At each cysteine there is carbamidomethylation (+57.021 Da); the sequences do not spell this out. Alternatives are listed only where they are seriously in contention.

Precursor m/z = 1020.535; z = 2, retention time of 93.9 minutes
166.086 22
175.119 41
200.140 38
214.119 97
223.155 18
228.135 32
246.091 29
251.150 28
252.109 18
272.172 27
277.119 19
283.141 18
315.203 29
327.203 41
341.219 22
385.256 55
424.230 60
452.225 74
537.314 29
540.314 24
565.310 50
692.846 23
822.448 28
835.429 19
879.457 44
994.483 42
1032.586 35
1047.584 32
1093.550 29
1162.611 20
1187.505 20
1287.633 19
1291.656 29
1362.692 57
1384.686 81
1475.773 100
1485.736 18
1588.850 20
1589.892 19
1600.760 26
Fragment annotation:
y1	175.119
y2	272.172
y3	385.256
a4	424.230
b4	452.225
a5	537.314
b5	565.310
y7	835.429
y9	1047.584
y10	1162.611
y11	1291.656
y12	1362.692
y13	1475.773
y14	1588.850
Call: SLNHILAEDIVATYDIPR
Posterior probability: 90%
Alternative assignments: -
Chemical formula: C91H146N24O29
Monoisotopic mass: 2039.0688 Da
Protein match: Molybdopterin molybdenumtransferase (moeA, P65407)
Neutral mass: 2039.055 Da

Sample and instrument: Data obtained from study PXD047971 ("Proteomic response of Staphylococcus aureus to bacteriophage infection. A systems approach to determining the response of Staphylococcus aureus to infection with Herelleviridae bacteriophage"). Sample species: Staphylococcus aureus. Sample details: strain: SA191REV (sequence type 239); material: cells; medium: LB. The proteins underwent trypsin digestion. The experiment used Q Exactive HF as its mass spectrometer.